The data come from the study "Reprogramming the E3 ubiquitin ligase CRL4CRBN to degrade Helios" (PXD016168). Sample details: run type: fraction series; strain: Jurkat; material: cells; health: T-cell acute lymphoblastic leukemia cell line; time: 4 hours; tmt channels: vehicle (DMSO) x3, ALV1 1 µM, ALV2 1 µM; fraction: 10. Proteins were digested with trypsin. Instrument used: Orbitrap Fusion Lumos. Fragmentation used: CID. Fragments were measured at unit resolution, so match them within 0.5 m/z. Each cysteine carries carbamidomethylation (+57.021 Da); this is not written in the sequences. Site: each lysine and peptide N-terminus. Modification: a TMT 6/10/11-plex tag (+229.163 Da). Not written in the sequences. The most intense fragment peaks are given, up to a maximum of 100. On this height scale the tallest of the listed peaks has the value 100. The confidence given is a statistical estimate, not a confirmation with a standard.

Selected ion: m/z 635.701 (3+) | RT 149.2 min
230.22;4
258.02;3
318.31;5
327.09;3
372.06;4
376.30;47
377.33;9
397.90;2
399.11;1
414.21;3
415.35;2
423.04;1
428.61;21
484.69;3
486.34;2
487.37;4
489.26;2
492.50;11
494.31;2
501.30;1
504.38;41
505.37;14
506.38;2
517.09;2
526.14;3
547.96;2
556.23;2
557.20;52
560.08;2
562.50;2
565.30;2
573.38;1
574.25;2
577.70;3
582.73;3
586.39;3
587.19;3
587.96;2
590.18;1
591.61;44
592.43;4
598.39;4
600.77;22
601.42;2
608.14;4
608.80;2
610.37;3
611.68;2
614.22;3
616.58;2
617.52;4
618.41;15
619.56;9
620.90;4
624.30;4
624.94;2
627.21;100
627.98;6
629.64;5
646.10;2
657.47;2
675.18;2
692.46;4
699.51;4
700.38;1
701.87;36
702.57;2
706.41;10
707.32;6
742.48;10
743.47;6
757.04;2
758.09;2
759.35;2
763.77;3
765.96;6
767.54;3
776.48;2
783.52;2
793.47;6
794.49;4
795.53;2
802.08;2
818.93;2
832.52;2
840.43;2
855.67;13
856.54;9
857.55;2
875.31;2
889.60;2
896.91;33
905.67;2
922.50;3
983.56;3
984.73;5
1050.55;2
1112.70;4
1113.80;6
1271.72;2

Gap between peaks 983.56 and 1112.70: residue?
Peak-to-peak difference 129.14; matches glutamate (E), residue mass 129.04.

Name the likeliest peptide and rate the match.
AISQILQESAMQK 99%

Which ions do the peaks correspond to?
376.30: y1; 377.33: y1 M+1; 428.61: b6++; 486.34: y2-H2O; 487.37: y2-NH3; 492.50: b7++; 504.38: y2; 505.37: y2 M+1; 557.20: b8++; 591.61: b9-H2O++; 600.77: b9++; 618.41: y3-NH3; 627.21: b10-H2O++; 701.87: b11++; 706.41: y4; 707.32: y4 M+1; 742.48: b5; 743.47: b5 M+1; 776.48: y5-NH3; 793.47: y5; 794.49: y5 M+1; 855.67: b6; 856.54: b6 M+1; 922.50: y6; 983.56: b7; 1050.55: y7; 1112.70: b8

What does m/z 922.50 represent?
What appears at m/z 922.50 is y6, namely the last 6 residues (ESAMQK), charge 1+.

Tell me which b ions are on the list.
b5, b6, b7, b8, b9 and b11.

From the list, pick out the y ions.
y1, y2, y4, y5, y6 and y7.

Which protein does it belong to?
E3 ubiquitin-protein ligase LRSAM1 (LRSAM1, Q6UWE0), residues 442 to 454.